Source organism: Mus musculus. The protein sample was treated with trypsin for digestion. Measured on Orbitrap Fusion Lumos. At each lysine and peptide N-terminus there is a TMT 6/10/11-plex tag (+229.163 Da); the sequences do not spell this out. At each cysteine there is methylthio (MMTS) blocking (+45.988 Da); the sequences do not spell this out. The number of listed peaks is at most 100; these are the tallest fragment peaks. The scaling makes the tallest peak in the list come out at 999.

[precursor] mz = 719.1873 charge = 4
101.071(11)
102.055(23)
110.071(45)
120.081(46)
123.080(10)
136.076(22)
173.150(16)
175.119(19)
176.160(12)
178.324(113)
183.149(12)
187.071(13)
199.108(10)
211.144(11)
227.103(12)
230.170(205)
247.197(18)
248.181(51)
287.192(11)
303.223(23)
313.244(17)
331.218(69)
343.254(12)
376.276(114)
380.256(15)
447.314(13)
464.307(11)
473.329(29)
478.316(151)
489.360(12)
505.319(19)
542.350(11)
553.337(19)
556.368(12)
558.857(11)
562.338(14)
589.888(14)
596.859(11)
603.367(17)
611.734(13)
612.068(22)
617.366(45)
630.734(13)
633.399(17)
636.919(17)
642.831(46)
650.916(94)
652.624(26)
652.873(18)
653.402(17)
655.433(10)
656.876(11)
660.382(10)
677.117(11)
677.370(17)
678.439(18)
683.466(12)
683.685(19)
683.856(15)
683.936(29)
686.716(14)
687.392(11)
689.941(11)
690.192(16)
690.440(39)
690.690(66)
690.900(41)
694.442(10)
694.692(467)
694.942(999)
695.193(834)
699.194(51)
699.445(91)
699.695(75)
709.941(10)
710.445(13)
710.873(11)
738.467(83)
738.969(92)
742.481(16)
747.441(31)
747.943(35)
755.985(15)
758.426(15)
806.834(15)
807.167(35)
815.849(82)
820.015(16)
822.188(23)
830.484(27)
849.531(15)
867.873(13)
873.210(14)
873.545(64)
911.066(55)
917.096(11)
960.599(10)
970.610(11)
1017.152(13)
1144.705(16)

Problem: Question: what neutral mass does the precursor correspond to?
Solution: That works out to 2872.720 Da: (m/z − 1.00728) × 4.

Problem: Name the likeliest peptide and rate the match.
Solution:
1. TPTTLSIKPLGAIS(ph)PVLNRK: high

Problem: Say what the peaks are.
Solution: 376.28 [y1 +K] | 380.26 [y4++ +LNR] | 478.32 [y6++ +PV] | 331.22 [b1 +T] | 830.48 [b6] | 650.92 [b8++ +IK] | 699.45 [b9++ +P] | 755.99 [b10++ +L] | 820.02 [b12++ +GA] | 742.48 [y4-NH3] | 633.40 [y10-H3PO4++] | 689.94 [y11-H3PO4++] | 738.47 [y12-H3PO4++] | 917.10 [y13-H3PO4++] | 1017.15 [y15-H3PO4++] | 690.44 [b9-H2O++] | 911.07 [b14-H3PO4++] | 303.22 [a1] | 694.69 [precursor-H3PO4++++] | 655.43 [int(SIKP)] | 230.17 [tag ion] | 694.94 [precursor-H3PO4++++ iso1] | 695.19 [precursor-H3PO4++++ iso2] | 738.97 [y12-H3PO4++ iso1]

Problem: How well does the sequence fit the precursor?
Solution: Theoretical m/z 719.1854; mass error +2.7 ppm.

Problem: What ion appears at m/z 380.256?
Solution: m/z 380.256, ion y4++, the last 4 residues (LNRK), charge 2+.

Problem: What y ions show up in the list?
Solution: y1, y4 and y6.